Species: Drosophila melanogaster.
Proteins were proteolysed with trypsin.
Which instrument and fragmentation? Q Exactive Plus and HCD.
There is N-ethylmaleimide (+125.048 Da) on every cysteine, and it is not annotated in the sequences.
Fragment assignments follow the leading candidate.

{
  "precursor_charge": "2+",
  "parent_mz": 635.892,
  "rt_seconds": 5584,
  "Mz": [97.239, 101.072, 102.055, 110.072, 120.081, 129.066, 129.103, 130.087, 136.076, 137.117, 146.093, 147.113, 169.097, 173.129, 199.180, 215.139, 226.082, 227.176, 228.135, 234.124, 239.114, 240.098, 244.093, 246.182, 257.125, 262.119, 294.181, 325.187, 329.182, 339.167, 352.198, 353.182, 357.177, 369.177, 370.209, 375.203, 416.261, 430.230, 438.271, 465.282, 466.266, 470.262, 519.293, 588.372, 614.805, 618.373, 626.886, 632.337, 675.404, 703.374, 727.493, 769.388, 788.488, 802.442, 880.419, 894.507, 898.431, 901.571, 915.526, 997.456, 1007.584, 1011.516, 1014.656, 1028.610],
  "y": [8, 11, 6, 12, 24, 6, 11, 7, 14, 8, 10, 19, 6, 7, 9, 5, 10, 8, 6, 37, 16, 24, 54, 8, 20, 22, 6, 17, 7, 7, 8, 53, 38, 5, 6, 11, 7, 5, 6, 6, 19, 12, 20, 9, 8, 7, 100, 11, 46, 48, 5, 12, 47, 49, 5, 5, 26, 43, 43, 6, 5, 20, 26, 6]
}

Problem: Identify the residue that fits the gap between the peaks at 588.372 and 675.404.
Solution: The peaks are 87.032 apart, matching serine (S) with residue mass 87.032.

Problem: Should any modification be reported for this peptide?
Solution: No, none.

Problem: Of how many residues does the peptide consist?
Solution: 11 residues in total.

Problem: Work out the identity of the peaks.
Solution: [(101.072, "a1"), (129.103, "y1-H2O"), (130.087, "y1-NH3"), (147.113, "y1"), (199.180, "internal-IL-CO"), (227.176, "internal-IL"), (239.114, "b2-H2O"), (240.098, "b2-NH3"), (246.182, "y2"), (257.125, "b2"), (352.198, "b3-H2O"), (353.182, "b3-NH3"), (370.209, "b3"), (430.230, "internal-LSTQ"), (465.282, "b4-H2O"), (466.266, "b4-NH3"), (588.372, "y5"), (626.886, "precursor-H2O++"), (675.404, "y6"), (788.488, "y7"), (894.507, "b8-H2O"), (901.571, "y8"), (1007.584, "b9-H2O"), (1014.656, "y9")]

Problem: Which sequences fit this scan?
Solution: {"QQILLSTQLVK": "near certain"}

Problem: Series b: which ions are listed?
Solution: b2 and b3.